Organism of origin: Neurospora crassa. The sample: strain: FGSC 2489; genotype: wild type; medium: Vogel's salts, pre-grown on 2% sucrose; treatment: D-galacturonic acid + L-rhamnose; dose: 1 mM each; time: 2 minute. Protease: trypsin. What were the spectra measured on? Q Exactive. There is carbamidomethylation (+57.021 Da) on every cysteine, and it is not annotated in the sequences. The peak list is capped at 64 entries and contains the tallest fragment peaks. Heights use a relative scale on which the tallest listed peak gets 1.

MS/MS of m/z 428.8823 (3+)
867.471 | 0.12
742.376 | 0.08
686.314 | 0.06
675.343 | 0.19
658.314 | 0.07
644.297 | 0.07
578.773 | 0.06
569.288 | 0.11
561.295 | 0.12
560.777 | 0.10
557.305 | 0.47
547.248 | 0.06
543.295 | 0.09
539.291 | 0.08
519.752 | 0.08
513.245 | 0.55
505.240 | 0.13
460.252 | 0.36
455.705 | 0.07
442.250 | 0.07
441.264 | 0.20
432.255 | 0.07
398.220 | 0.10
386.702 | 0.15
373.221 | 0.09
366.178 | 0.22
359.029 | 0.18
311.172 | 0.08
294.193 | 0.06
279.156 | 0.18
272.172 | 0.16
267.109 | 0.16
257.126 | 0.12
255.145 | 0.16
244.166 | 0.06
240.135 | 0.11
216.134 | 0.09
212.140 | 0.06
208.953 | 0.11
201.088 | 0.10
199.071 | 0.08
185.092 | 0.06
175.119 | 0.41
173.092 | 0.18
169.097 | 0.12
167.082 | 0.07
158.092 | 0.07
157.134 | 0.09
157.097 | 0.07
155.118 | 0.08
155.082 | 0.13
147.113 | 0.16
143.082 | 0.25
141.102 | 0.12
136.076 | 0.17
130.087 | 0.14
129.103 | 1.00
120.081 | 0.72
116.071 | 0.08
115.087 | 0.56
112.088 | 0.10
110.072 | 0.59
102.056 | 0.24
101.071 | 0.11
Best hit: unknown
Precursor neutral mass: 1283.625 Da